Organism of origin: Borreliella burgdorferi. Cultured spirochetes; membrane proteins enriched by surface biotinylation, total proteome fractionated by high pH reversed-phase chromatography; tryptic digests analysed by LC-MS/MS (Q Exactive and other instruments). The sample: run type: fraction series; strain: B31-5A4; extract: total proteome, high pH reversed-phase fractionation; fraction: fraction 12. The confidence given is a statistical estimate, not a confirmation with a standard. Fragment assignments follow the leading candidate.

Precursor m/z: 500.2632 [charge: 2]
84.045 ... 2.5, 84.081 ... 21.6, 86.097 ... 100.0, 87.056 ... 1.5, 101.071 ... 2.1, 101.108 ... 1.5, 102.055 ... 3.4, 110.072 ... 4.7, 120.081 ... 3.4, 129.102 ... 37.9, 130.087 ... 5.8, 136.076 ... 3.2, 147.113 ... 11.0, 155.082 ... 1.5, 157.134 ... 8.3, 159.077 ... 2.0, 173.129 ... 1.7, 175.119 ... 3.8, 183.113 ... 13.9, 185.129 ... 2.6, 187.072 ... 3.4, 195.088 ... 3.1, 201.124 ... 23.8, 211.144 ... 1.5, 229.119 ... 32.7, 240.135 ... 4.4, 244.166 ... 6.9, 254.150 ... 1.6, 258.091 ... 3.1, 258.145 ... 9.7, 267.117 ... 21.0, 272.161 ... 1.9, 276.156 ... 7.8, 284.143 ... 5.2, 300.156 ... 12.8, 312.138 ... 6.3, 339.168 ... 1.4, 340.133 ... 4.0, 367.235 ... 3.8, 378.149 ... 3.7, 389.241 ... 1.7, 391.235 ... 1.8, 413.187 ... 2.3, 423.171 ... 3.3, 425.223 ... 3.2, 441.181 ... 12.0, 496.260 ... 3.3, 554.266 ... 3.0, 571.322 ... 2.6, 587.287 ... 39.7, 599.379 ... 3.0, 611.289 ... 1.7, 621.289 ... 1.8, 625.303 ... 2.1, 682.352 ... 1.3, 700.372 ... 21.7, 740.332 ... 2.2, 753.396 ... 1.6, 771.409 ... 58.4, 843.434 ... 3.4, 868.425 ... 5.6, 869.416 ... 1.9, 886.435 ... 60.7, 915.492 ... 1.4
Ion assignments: 86.097 (L/I immonium), 886.435 (y7), 129.102 (y1-H2O), 700.372 (y5), 84.081 (K-NH3 immonium), 300.156 (b3), 147.113 (y1), 157.134 (a2), 130.087 (y1-NH3), 120.081 (F immonium), 136.076 (Y immonium), 554.266 (y4-H2O), 185.129 (b2), 272.161 (a3), 101.108 (K immonium)
Interpretation: LAN(deam)KYN(deam)FK - 0.98
Calculated mass: 998.5073 Da; Mass error: +4.5 ppm; Bond coverage: 4 of 7; Precursor neutral mass: 998.512 Da; Order taken from the database: K4-F7